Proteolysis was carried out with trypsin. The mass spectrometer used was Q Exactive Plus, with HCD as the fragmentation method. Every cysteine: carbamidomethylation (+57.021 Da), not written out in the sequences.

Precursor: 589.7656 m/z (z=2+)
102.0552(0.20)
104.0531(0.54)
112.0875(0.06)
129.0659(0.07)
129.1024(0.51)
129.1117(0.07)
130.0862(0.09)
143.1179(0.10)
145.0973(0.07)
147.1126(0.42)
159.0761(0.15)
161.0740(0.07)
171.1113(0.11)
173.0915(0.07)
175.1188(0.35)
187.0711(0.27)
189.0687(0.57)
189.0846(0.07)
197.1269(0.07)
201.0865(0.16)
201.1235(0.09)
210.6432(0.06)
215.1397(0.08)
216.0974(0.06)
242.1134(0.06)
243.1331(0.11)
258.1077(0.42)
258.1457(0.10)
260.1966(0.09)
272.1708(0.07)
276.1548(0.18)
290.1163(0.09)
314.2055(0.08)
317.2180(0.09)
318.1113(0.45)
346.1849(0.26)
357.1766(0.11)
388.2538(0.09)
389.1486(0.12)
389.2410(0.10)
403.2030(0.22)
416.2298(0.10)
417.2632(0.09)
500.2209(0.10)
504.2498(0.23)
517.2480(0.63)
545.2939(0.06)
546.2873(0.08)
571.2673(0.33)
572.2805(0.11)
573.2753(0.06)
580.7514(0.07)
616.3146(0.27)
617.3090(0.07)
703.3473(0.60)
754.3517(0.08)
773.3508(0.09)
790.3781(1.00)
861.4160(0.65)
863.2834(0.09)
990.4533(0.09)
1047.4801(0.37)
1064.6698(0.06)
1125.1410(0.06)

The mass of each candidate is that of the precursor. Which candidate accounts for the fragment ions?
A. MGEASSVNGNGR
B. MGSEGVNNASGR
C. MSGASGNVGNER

Choice A (MGEASSVNGNGR).

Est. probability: 99%
Assignments: 102.06: E immonium, 104.05: M immonium, 112.09: R-NH3 immonium, 129.11: R immonium, 159.08: int(AS), 161.07: a2, 173.09: int(EA-CO), 175.12: y1, 187.07: int(GE), 189.07: b2, 201.09: int(EA), 258.11: int(GEA), 290.12: a3, 318.11: b3, 346.18: y3, 389.15: b4, 403.20: y4, 500.22: y5-NH3, 517.25: y5, 616.31: y6, 703.35: y7, 773.35: y8-NH3, 790.38: y8, 861.42: y9, 990.45: y10, 1047.48: y11